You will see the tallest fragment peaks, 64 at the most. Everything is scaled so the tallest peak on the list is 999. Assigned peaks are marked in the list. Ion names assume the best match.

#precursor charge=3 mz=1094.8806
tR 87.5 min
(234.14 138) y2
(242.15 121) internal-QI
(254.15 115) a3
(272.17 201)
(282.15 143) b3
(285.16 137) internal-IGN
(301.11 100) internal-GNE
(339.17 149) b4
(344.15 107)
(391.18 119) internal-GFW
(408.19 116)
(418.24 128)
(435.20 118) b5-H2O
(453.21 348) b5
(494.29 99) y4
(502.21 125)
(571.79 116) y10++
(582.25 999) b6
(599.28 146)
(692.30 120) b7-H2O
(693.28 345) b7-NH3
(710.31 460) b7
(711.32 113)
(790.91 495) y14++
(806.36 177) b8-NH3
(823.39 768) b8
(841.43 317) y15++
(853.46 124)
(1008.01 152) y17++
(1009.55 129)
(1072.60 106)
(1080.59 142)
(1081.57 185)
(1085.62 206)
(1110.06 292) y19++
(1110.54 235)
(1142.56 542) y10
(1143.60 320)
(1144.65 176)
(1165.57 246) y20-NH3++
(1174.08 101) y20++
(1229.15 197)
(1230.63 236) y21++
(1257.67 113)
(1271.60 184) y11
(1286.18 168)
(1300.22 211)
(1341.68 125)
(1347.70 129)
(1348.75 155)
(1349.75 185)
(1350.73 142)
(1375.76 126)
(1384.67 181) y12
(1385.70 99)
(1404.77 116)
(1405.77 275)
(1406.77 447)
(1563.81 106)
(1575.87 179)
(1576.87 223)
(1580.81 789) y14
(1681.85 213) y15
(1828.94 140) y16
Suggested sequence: (-17.03)-QGIGNEQIIQGFWFTPVIEPNHDNAFISK [99%]
PTMs: cyclisation to pyroglutamate on the N-terminus | Elemental formula: C152H220N38O44 | Error: +1.6 ppm | Explained intensity: 60% | Backbone bonds with an ion: 17 of 28 | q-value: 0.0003 | Protein: Carboxylic ester hydrolase (PSYICH_LOCUS10734, A0A9P0GHM9) | Location: 293-321 | Organism: Psylliodes chrysocephalus | Residues whose order the peaks leave open: Q1-I3, G11-F12, P16-V17, P20-A25, F26-I27, S28-K29

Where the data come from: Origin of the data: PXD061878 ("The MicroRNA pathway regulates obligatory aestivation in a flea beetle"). The sample material stems from Psylliodes chrysocephalus. Sample conditions: material: whole body, adult females (pool of 4). Digestion was done with trypsin. Acquired on Q Exactive with HCD.